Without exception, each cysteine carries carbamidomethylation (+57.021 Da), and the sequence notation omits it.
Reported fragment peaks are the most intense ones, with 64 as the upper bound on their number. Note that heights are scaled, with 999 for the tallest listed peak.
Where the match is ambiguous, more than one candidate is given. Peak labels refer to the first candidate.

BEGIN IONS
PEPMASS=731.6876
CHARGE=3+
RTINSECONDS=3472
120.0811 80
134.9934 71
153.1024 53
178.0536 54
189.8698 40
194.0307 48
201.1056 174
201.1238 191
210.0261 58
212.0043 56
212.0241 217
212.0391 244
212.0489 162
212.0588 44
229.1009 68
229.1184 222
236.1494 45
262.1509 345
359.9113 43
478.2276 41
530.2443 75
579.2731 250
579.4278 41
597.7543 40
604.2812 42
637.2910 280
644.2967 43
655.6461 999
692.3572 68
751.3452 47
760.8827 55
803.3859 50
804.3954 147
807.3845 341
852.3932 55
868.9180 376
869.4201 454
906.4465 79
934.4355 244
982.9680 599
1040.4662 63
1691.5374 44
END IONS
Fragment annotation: internal PM-CO = 201.1056, a2 = 201.1238, internal PM = 229.1009, b2 = 229.1184, y2 = 262.1509, y4 = 478.2276, y5 = 579.2731, b11++ = 644.2967, y17+++ = 655.6461, y6 = 692.3572, b13++ = 751.3452, y13++ = 760.8827, y14++ = 804.3954, y7 = 807.3845, y15++ = 868.9180, y15++ M+1 = 869.4201, y8 = 906.4465, y16++ = 934.4355, y17++ = 982.9680
Rank 1: LDPMESVREETVN[+0.9840]LTTDSR
Match confidence: 99%
Mods: deamidation on N13; Calculated monoisotopic mass: 2192.0267 Da; Error: +6.5 ppm; Intensity explained: 71%; From protein: Sushi domain-containing protein 1 (SUSD1, Q6UWL2); Position in protein: 336-354; Taxon: Homo sapiens; Observed mass: 2192.041 Da; Order not shown by the fragments: L1-D2, V7-T11, T16-D17, S18-R19

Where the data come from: The sample material stems from Homo sapiens. Recorded for this sample: strain: U2OS; material: cells; method: Q Exactive HF; fraction: F2. For digestion, trypsin was used. Dissociation method: HCD.